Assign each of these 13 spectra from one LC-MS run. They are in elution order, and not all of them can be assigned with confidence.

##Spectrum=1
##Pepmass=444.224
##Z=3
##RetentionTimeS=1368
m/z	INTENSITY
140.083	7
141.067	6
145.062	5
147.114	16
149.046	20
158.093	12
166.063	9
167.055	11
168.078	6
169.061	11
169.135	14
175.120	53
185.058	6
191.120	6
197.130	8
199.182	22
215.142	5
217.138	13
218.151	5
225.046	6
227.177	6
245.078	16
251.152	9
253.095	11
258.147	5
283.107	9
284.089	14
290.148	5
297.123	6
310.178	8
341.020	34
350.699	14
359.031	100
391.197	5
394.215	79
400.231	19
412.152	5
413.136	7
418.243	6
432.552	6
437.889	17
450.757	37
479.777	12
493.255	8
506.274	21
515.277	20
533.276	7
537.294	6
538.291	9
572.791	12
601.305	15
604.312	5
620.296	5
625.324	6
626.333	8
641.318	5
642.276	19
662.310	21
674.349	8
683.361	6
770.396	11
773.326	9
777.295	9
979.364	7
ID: QGDEISGSRPQR with an M+1 precursor - 0.99
Backbone bonds with an ion: 8 of 11
Assignments:
internal SG	145.062
a2	158.093
b2-H2O	168.078
b2-NH3	169.061
y1	175.120
internal DE	245.078
internal ISG	258.147
b3-H2O	283.107
b3-NH3	284.089
y6^2	350.699
y7^2	394.215
y3	400.231
b4-H2O	412.152
b4-NH3	413.136
precursor-H2O^3	437.889
y8^2	450.757
y9-H2O^2	506.274
y9^2	515.277
y10^2	572.791
y11^2	601.305
y5-NH3	626.333
y6-NH3	683.361
y7-NH3	770.396

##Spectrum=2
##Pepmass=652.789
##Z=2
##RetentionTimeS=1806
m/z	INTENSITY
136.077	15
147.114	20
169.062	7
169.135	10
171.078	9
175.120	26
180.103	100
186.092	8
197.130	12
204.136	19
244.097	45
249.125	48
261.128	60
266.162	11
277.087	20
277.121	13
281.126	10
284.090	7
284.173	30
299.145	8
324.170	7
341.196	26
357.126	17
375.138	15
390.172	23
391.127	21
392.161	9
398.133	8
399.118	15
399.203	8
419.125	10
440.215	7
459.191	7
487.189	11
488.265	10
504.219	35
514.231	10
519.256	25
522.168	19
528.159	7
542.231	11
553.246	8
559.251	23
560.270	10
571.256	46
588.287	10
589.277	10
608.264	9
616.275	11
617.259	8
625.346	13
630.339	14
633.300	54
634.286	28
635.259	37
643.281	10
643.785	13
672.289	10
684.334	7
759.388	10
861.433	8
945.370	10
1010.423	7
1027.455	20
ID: QGDDEEAAFHGK with an M+1 precursor - 0.90
Backbone bonds with an ion: 6 of 11
Assignments:
y1	147.114
b2-NH3	169.062
y2	204.136
b3-NH3	284.090
y3-NH3	324.170
y3	341.196
b4-H2O	398.133
b4-NH3	399.118
y4	488.265
b5-NH3	528.159
y6	630.339
precursor-H2O^2	643.281
precursor-H2O^2 13C	643.785
y7	759.388
b9-H2O	945.370

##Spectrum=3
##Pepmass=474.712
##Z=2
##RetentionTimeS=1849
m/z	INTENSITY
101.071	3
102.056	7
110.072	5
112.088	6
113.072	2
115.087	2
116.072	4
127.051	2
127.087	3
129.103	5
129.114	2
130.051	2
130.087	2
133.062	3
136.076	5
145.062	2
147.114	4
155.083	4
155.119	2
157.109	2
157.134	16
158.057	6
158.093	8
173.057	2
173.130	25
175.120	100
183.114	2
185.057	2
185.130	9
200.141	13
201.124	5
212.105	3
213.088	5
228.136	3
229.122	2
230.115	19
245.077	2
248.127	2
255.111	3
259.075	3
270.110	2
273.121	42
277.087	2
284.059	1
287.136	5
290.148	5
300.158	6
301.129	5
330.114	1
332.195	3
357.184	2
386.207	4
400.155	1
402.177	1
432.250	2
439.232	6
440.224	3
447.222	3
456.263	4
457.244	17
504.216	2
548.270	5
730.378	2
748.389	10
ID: NIEM[Oxidation]ASGPN - 0.80 or another sequence or form - 0.20
Assignments:
immonium E	102.056
y1	133.062
a2	200.141
y2-H2O	212.105
y2-NH3	213.088
b2	228.136
y2	230.115
y3-NH3	270.110
y3	287.136
b3	357.184
b4	504.216

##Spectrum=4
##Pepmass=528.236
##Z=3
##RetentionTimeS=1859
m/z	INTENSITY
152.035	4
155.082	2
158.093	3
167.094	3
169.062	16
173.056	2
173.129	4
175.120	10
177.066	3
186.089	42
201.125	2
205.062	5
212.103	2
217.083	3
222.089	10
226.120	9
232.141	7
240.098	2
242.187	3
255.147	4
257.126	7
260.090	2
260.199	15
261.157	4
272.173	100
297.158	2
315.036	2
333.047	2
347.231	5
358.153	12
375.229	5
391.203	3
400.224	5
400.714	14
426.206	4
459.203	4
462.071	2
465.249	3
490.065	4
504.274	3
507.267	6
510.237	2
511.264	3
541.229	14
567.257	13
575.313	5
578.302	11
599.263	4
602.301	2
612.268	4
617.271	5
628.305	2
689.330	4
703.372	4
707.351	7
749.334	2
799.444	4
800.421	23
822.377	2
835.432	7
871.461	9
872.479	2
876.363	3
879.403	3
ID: [Carbamidomethyl]-YHTSASGDEAC[Carbamidomethyl]SLK - 0.45 or YH[Carbamidomethyl]TSASGDEAC[Carbamidomethyl]SLK - 0.30 or another sequence or form - 0.25
The fragments leave the site open.
Assignments under the best match:
y2-H2O	242.187
y2	260.199
y3	347.231
b2	358.153
b3	459.203
y4	507.267
y10-H2O^2	510.237
y5	578.302
b5-H2O	599.263
b5	617.271
y6-H2O	689.330
y6	707.351
y7	822.377
b8	876.363
y8	879.403

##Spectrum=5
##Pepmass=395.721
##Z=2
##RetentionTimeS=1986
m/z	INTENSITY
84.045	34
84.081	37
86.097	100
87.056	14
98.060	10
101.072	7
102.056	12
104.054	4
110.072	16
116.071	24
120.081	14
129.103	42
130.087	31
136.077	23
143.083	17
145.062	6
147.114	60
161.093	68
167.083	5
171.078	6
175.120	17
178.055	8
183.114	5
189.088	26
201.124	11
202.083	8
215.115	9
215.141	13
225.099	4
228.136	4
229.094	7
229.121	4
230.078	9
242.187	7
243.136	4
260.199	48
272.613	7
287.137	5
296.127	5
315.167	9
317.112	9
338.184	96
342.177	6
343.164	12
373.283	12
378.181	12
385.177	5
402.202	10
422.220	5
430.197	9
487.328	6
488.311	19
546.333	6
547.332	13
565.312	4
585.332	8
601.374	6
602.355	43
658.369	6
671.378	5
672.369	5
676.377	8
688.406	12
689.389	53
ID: TSNN[Deamidated]IIK - 0.75 or TSN[Deamidated]NIIK - 0.20
The fragments leave the site open.
Assignments under the best match:
immonium K-NH3	84.081
immonium L/I	86.097
immonium N	87.056
y1-H2O	129.103
y1-NH3	130.087
y1	147.114
a2	161.093
b2-H2O	171.078
b2	189.088
internal N[Deamidated]I-CO	201.124
internal SN	202.083
internal N[Deamidated]I	229.121
internal NN[Deamidated]	230.078
y2-H2O	242.187
y2	260.199
internal SNN[Deamidated]	317.112
internal NN[Deamidated]I	343.164
y3	373.283
internal SNN[Deamidated]I	430.197
y4	488.311
y5-NH3	585.332
y5	602.355
y6-H2O	671.378
y6	689.389

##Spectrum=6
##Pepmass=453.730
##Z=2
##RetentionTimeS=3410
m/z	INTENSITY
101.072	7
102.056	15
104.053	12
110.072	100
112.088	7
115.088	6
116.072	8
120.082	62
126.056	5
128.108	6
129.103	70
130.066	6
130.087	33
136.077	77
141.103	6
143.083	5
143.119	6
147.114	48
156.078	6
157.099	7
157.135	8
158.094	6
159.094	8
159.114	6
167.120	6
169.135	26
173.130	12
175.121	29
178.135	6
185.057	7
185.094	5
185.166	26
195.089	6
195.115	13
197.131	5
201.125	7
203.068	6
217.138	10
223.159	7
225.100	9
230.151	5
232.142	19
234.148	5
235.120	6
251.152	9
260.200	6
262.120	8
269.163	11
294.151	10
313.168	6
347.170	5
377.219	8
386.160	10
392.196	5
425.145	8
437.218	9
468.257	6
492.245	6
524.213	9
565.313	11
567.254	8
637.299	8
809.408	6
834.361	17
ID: unassigned

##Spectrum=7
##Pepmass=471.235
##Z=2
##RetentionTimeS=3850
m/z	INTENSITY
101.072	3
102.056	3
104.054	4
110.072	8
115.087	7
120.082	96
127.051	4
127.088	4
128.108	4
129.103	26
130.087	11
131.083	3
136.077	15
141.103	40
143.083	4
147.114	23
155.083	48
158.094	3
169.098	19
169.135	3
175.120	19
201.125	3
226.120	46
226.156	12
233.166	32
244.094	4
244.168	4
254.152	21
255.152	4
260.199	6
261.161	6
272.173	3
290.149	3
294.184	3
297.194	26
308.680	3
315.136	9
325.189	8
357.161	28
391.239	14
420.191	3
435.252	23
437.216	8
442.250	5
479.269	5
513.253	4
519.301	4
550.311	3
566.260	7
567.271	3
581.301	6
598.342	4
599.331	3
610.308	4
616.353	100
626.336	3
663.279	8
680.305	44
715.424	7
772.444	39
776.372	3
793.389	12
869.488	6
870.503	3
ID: FLNEFDR with an M+1 precursor - 0.99
Backbone bonds with an ion: 6 of 6
Assignments:
immonium E	102.056
immonium F	120.082
y1-NH3	158.094
y1	175.120
a2	233.166
b2	261.161
y2	290.149
y3-NH3	420.191
y3	437.216
y4	566.260
y5-NH3	663.279
y5	680.305
y6-NH3	776.372
y6	793.389

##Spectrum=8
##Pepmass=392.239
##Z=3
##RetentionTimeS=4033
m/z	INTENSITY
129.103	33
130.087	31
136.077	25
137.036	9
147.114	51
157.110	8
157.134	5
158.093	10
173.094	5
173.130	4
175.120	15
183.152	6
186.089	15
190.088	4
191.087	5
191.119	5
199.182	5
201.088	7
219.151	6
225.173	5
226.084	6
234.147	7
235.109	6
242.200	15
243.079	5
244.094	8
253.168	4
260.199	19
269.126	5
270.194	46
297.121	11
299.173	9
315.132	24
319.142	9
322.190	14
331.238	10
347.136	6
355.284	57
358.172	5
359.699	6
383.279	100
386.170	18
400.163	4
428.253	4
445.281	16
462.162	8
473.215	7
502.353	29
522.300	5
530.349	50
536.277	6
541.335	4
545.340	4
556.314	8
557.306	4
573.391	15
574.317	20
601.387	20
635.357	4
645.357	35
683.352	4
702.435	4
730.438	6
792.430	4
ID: RLIFAENAIK - 0.99
Backbone bonds with an ion: 8 of 9
Assignments:
y1-H2O	129.103
y1-NH3	130.087
y1	147.114
internal NA-CO	158.093
internal AE-CO	173.094
internal NA	186.089
internal AE	201.088
internal EN-H2O	226.084
a2	242.200
internal EN	244.094
b2-NH3	253.168
y2	260.199
b2	270.194
internal AEN-H2O	297.121
internal NAI	299.173
internal AEN	315.132
y3	331.238
a3	355.284
b3	383.279
internal AENA	386.170
y4-NH3	428.253
y4	445.281
a4	502.353
b4	530.349
y5-H2O	556.314
a5	573.391
y5	574.317
b5	601.387
y6	645.357
y7	792.430

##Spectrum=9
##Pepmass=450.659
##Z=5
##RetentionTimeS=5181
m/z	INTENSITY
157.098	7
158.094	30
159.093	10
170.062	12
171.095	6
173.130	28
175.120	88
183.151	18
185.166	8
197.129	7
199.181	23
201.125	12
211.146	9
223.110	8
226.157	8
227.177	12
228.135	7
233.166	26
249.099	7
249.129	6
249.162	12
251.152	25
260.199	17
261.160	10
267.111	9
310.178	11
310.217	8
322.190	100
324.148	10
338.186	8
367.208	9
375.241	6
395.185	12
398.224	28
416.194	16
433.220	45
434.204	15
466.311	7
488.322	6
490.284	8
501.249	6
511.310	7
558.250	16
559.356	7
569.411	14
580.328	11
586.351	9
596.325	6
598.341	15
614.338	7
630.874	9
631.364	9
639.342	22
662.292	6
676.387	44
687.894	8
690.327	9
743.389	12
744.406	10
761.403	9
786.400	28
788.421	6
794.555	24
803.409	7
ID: FIHLSYLNAEEHPKPLVLK with an M+1 precursor - 0.99
Backbone bonds with an ion: 11 of 18
Assignments:
a2	233.166
y2	260.199
b2	261.160
internal PLV	310.217
internal HLS	338.186
b3	398.224
y8^2	466.311
internal HLSY	501.249
b4	511.310
y5	569.411
b5-H2O	580.328
y10-H2O^2	586.351
b5	598.341
y11^2	630.874
y12^2	687.894
b6-H2O	743.389
b6	761.403
y7	794.555

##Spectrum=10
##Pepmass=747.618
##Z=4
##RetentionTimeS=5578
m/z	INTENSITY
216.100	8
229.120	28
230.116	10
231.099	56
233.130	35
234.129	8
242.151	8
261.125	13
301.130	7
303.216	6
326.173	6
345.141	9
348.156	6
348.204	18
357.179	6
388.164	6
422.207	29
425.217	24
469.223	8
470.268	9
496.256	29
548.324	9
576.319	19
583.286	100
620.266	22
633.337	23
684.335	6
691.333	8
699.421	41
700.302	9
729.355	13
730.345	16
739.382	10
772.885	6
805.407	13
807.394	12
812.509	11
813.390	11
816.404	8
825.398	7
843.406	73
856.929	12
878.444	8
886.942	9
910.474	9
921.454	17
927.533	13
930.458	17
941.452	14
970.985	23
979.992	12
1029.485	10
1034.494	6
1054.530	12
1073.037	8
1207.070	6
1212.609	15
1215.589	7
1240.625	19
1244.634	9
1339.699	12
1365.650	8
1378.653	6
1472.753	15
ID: MADLEAVLADVSYLMAM[Oxidation]EKSKC[Carbamidomethyl]TPAAR - 0.20 or MADLEAVLADVSYLM[Oxidation]AMEKSKC[Carbamidomethyl]TPAAR - 0.10 or MADLEAVLADVSYLMAMEKSKC[Carbamidomethyl]TP[Oxidation]AAR - 0.10 or another sequence or form - 0.60
The fragments leave the site open.
Assignments under the best match:
b7	730.345
y14^2	805.407
y15^2	886.942
y16-H2O^2	921.454
y16^2	930.458
y17-H2O^2	970.985
y17^2	979.992
b10	1029.485
b12	1215.589
y12	1365.650
b13	1378.653

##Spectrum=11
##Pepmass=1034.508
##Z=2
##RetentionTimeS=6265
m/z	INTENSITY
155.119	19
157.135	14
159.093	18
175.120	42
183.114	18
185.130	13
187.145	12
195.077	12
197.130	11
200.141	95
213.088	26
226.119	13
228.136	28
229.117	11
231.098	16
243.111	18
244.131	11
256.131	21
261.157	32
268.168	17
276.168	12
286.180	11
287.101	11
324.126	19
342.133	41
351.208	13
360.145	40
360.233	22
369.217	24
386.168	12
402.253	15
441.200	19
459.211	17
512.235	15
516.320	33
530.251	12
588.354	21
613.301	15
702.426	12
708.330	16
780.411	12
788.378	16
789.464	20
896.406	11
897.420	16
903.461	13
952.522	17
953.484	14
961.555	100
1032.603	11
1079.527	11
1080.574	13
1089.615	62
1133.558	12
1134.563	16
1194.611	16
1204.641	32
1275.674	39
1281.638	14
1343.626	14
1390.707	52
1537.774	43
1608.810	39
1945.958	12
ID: ETEVAFDADGAPLYSVGGLR with an M+1 precursor - 0.99
Backbone bonds with an ion: 13 of 19
Assignments:
y1	175.120
b2-H2O	213.088
internal GAP	226.119
internal GGL	228.136
b2	231.098
internal SVG	244.131
b3-H2O	342.133
b3	360.145
y4	402.253
b4-H2O	441.200
b4	459.211
b5-H2O	512.235
b5	530.251
y6	588.354
y9	961.555
y10	1032.603
y11	1089.615
y12	1204.641
y13	1275.674
y14	1390.707
y15	1537.774
y16	1608.810

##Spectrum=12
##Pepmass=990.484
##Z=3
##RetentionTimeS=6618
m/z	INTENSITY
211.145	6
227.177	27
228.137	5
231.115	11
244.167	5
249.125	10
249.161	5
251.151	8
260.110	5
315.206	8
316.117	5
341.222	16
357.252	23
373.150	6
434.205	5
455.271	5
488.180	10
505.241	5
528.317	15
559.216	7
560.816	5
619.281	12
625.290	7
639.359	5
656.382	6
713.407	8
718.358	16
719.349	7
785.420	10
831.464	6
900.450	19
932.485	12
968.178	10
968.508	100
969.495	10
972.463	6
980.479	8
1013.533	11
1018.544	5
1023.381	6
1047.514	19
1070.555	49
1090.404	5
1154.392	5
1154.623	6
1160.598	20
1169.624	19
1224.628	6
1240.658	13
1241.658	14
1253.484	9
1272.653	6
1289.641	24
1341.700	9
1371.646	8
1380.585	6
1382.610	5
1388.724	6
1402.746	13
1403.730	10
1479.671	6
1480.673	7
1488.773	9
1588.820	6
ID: LLYGDSC[Carbamidomethyl]MTHAMVFTAVGLDEQGNPLK with an M+2 precursor - 0.99
Backbone bonds with an ion: 13 of 26
Assignments:
b2	227.177
internal AVG	228.137
internal AVGL	341.222
y3	357.252
y5	528.317
y6	656.382
y7	785.420
y8	900.450
y9	1013.533
y10	1070.555
y11	1169.624
y12	1240.658
y12 13C	1241.658
y13	1341.700
b12	1380.585
y14	1488.773

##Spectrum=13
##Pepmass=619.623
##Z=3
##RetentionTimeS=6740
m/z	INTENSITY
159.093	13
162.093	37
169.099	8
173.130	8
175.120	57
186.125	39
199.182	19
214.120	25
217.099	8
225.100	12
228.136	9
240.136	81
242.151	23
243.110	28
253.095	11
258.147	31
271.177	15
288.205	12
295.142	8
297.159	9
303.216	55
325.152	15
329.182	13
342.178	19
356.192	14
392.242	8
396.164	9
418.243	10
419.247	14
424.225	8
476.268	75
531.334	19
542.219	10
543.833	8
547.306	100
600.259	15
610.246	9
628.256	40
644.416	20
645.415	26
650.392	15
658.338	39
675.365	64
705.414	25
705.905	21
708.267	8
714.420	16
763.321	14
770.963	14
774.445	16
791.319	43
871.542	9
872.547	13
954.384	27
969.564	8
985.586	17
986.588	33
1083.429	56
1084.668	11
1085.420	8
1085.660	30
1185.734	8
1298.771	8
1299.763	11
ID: [Acetyl]-FWDHYYEVQAGMLR - 0.80 or another sequence or form - 0.20
Assignments:
immonium W	159.093
a1	162.093
y1	175.120
internal DH-CO	225.100
internal VQ	228.136
internal DH	253.095
y2-NH3	271.177
y2	288.205
internal VQAG	356.192
b5^2	396.164
y3	419.247
y4	476.268
b7^2	542.219
y5	547.306
a4	600.259
b4-H2O	610.246
b4	628.256
y6-NH3	658.338
y6	675.365
a5	763.321
b5	791.319
b6	954.384
b7	1083.429

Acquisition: The sample material stems from Bombyx mori. Experimental condition: material: whole animal; time: egg, freshly laid (white); stage: egg. The peptides come from proteins digested with trypsin. The measurements used Orbitrap Exploris 480 as the mass spectrometer and HCD for fragmentation.